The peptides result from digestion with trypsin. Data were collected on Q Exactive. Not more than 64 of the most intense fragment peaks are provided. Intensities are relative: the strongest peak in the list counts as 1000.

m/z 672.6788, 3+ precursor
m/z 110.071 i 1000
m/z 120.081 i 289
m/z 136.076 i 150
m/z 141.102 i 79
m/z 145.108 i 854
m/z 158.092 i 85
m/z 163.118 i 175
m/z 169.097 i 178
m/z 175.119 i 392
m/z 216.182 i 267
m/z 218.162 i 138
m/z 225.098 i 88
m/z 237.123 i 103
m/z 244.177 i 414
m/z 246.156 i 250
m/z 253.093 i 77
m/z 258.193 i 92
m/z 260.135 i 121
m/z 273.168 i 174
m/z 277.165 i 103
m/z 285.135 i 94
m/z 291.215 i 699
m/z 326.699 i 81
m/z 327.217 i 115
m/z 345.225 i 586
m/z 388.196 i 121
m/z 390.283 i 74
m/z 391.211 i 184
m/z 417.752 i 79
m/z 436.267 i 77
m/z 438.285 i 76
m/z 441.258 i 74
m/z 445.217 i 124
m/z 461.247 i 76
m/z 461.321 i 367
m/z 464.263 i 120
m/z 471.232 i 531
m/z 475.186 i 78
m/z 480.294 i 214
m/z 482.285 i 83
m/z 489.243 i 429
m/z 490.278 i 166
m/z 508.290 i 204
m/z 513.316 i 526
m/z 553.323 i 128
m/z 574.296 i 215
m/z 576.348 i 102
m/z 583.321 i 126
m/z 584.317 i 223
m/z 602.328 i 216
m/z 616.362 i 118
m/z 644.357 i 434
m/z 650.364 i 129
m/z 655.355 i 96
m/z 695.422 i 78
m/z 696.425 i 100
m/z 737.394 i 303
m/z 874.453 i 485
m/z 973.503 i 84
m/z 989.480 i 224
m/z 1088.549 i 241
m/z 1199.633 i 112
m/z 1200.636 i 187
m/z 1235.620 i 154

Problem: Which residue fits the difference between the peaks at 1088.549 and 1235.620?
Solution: Observed 147.071, residue mass 147.068, matched to phenylalanine (F).

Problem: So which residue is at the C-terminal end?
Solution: That is arginine (R).

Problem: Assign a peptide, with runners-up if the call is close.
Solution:
1) [+144.1021]-TVPAMHFVDHSFQVTR - 0.99

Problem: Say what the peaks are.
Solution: 110.071 = immonium H; 120.081 = immonium F; 145.108 = cleaved tag; 158.092 = y1-NH3; 175.119 = y1; 218.162 = a1; 246.156 = b1; 327.217 = b2-H2O; 345.225 = b2; 391.211 = b6++; 513.316 = b4; 616.362 = a5; 644.357 = b5; 650.364 = y5; 737.394 = y6; 874.453 = y7; 989.480 = y8; 1088.549 = y9; 1235.620 = y10

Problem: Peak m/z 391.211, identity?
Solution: What appears at m/z 391.211 is b6++, namely the first 6 residues (TVPAMH), charge 2+.

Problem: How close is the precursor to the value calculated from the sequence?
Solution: Against the calculated m/z of 672.6796, the error is -1.2 ppm.

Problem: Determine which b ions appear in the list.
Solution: b1, b2, b4, b5 and b6.